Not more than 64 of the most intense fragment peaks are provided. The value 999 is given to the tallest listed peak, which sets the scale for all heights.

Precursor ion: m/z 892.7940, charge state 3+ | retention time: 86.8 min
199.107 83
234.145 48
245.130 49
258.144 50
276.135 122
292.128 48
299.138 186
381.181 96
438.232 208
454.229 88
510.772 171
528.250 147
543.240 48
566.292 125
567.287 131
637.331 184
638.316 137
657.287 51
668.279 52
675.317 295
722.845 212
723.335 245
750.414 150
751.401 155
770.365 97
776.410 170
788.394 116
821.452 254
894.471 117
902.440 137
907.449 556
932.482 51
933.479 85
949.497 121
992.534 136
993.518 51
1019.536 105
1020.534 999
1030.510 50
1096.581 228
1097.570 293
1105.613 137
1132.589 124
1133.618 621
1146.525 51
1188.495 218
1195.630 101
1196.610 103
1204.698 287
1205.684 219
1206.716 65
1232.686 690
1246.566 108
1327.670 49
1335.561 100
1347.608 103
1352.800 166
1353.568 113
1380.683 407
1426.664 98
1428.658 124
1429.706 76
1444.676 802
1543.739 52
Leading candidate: FN(+0.98)RPFLMIIVPTDTQNIFFM(+15.99)SK 0.90
Modified residues: deamidation on N2 and oxidation on M20 | Chemical formula: C125H190N28O33S2 | Monoisotopic mass: 2675.3492 Da | Matched intensity: 57% | Source protein: Alpha-1-antichymotrypsin (SERPINA3, P01011) | Location: 395-416 | Species: Homo sapiens | Measured neutral mass: 2675.360 Da
Peak labels: 1020.534 is b_8+ | 1444.676 is y_12+ | 1232.686 is b_10+ | 1133.618 is b_9+ | 907.449 is b_7+ | 1380.683 is y_12-CH4SO+ | 675.317 is y_5+ | 1204.698 is a_10+ | 722.845 is y_12++ | 510.772 is b_8++ | 776.410 is b_6+ | 528.250 is y_4+ | 902.440 is y_7+ | 992.534 is a_8+ | 788.394 is y_6+ | 1246.566 is y_10+ | 1426.664 is y_12-H2O+ | 381.181 is y_3+ | 454.229 is b_7++ | 199.107 is int PT | 1543.739 is y_13+ | 657.287 is int PTDTQN | 1030.510 is y_8+ | 245.130 is int PF | 234.145 is y_2+ | 543.240 is int PTDTQ

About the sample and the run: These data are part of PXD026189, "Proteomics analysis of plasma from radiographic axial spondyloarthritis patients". Species: Homo sapiens. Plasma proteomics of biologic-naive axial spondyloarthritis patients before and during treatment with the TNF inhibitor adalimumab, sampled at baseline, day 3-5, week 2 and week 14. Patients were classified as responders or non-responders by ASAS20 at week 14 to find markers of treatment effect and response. Sample details: material: depleted plasma; treatment: adalimumab; clinical group: axial spondyloarthritis, non-responder. For digestion, trypsin was used. Acquired on Q Exactive HF.